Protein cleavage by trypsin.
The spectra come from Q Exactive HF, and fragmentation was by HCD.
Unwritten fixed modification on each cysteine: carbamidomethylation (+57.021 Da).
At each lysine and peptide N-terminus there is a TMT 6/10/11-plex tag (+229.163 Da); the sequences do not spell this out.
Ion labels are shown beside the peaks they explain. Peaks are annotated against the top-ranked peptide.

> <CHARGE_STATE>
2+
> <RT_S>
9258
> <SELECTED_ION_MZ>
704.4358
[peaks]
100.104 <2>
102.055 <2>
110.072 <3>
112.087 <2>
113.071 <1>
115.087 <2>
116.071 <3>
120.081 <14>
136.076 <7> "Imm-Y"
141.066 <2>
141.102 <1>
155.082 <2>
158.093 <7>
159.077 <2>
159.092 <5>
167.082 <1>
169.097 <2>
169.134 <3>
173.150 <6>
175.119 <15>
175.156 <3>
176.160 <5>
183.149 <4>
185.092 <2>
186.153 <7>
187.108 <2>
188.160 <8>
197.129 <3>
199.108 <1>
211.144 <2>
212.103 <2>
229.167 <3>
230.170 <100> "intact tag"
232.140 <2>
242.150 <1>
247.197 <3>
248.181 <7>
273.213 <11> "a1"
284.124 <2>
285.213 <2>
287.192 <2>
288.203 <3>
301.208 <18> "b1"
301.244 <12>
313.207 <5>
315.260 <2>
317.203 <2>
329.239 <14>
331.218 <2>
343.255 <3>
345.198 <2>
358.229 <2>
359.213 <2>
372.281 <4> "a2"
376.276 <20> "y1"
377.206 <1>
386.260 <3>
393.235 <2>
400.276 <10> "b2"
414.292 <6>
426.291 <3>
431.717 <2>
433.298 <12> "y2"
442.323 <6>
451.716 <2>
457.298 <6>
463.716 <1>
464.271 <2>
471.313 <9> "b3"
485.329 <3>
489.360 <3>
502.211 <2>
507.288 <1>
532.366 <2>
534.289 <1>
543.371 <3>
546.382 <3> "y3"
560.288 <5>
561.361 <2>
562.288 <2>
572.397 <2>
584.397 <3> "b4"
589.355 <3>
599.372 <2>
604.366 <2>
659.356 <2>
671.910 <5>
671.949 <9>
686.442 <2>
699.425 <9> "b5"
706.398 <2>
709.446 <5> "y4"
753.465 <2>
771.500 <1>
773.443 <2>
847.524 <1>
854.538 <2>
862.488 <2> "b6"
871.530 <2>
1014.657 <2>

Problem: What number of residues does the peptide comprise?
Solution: Peptide length = 9 residues.

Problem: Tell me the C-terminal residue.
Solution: That is lysine (K).

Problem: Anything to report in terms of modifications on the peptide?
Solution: No, nothing to report.

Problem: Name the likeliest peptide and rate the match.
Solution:
  AVALDYIGK, 99%

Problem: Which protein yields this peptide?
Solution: DNA-directed RNA polymerase subunit beta (EHUX00137_LOCUS24629, A0A6T0EX25), residues 310 to 318 (other genes whose proteins hold it: 1).

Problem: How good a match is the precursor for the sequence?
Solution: The calculated m/z comes out at 704.4342, for an error of +2.2 ppm.

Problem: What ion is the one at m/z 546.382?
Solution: What appears at m/z 546.382 is y3, namely the last 3 residues (IGK), charge 1+.

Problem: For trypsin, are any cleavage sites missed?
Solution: It has none.